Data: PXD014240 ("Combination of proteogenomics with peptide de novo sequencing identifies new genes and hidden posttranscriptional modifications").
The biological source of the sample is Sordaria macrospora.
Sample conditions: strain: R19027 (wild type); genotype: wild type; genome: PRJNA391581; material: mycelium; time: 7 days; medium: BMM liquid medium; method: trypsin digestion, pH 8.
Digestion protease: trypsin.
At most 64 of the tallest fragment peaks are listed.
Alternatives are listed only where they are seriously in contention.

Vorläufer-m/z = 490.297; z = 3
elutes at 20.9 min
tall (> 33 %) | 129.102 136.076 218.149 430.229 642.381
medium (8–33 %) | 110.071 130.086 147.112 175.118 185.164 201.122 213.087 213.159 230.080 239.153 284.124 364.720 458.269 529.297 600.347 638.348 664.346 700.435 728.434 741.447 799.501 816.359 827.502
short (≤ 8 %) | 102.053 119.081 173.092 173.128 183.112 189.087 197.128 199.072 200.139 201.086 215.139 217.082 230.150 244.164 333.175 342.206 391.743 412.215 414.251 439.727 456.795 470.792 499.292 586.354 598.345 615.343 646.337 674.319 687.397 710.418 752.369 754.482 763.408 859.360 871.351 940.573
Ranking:
1) TKKQELVIVPDAK | secure, 99%
PTMs: none; Bond coverage: 9 of 12; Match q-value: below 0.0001; Taxon: Sordaria macrospora; Neutral mass: 1467.869 Da
Fragment assignments: 147.112 y1 +K | 218.149 y2 +A | 333.175 y3 +D | 430.229 y4 +P | 529.297 y5 +V | 642.381 y6 +I | 741.447 y7 +V | 230.150 b2 +TK | 615.343 b5 +KQE | 728.434 b6 +L | 364.720 b6++ | 827.502 b7 +V | 414.251 b7++ | 940.573 b8 +I | 470.792 b8++ | 129.102 y1-H2O | 130.086 y1-NH3 | 200.139 y2-H2O | 201.122 y2-NH3 | 412.215 y4-H2O | 710.418 b6-H2O | 700.435 a6 | 799.501 a7 | 185.164 LV-CO internal | 197.128 VP internal | 213.087 PD internal | 213.159 LV internal | 284.124 PDA internal